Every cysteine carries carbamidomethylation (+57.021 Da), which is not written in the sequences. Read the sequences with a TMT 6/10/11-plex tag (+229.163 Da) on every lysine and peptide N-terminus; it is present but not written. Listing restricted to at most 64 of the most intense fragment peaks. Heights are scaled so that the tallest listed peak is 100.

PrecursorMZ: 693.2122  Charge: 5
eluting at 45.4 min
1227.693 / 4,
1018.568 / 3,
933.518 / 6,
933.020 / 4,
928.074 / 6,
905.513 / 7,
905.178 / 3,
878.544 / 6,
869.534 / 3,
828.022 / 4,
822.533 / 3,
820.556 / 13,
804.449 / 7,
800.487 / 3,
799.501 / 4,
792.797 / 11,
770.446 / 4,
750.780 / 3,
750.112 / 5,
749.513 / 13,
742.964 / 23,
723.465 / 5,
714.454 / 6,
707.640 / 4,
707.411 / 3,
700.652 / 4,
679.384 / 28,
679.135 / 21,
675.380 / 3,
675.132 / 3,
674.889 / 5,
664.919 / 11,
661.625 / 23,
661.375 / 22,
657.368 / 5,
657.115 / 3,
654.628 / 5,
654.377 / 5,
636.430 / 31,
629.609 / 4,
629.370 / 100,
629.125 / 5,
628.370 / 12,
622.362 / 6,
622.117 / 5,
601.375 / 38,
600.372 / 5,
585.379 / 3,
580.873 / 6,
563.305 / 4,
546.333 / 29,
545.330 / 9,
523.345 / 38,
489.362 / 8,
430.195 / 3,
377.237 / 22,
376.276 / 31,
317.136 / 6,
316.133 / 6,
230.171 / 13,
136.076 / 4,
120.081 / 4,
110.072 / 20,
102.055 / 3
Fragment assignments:
- 376.28: y1
- 523.35: y2
- 636.43: y3
- 749.51: y4
- 820.56: y5
- 804.45: y11++
- 933.02: y14++
- 580.87: b9++
- 664.92: b11++
- 714.45: b12++
- 742.96: b13++
- 799.50: b14++
- 828.02: b15++
- 878.54: b16++
- 928.07: b17++
- 750.11: b20+++
- 792.80: b21+++
- 905.18: b24+++
- 869.53: b16-H2O++
- 102.06: imm E
- 110.07: imm H
- 120.08: imm F
- 230.17: tag ion
- 905.51: b24+++ isotope
- 933.52: y14++ isotope
Candidate: LVSRPPLPAPAVGIGTVHQQQHEAILFK, 0.99
Chemical formula: C154[13C]8H263N41[15N]2O40
Calculated mass: 3461.0077 Da
Error: +4.9 ppm
Explained intensity: 39%
Bond coverage: 15 of 27
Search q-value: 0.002
Protein match: 2-oxoadipate dehydrogenase complex component E1 (Dhtkd1, Q4KLP0)
Residues whose order the peaks leave open: L1-A9, P10-A11, H18-Q20, H22-E23

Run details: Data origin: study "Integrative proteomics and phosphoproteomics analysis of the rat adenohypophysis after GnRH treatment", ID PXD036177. Sample from Rattus norvegicus. Sample details: material: adenohypophysis; multiplexed conditions: negative control and GnRH (gonadorelin) treated. Enzymatic digestion was performed using trypsin. Note that the data were acquired on Q Exactive HF with HCD fragmentation.